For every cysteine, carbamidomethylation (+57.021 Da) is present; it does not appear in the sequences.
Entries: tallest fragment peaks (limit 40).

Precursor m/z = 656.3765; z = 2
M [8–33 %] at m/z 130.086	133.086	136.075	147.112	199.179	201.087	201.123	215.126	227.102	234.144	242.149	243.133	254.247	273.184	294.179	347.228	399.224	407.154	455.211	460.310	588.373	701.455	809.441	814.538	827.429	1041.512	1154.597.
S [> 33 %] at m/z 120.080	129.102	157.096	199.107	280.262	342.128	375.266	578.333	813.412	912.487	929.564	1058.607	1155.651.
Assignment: [+43.0058]-IPEDILQLLSK
Est. probability: 99%
Molecular formula: C59H102N14O19 | Mass error: -4.7 ppm | Protein: Spindle and kinetochore-associated protein 3 (SKA3, Q8IX90) | Location: 367-377 | Taxon: Homo sapiens | Measured neutral mass: 1310.738 Da | Order not shown by the fragments: none
Interpreted peaks: a1 at 129.102, y1-NH3 at 130.086, y1 at 147.112, b1 at 157.096, int PE-CO at 199.107, int LS at 201.123, int PE at 227.102, y2 at 234.144, int LQ at 242.149, int PED at 342.128, y3 at 347.228, int PEDI at 455.211, y4 at 460.310, y10++ at 578.333, y5 at 588.373, y6 at 701.455, y7 at 814.538, y8 at 929.564, y9 at 1058.607, y10 at 1155.651

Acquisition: The sample originates from Homo sapiens. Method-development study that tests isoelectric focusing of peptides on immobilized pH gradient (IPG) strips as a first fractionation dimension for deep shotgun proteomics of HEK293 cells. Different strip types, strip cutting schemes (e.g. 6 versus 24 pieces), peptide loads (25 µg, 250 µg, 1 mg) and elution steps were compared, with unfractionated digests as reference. Sample conditions: run type: fraction series; strain: HEK293; material: cells; dose: 1 mg peptide; fraction: 01. Digest: trypsin. Fragmentation mode: HCD.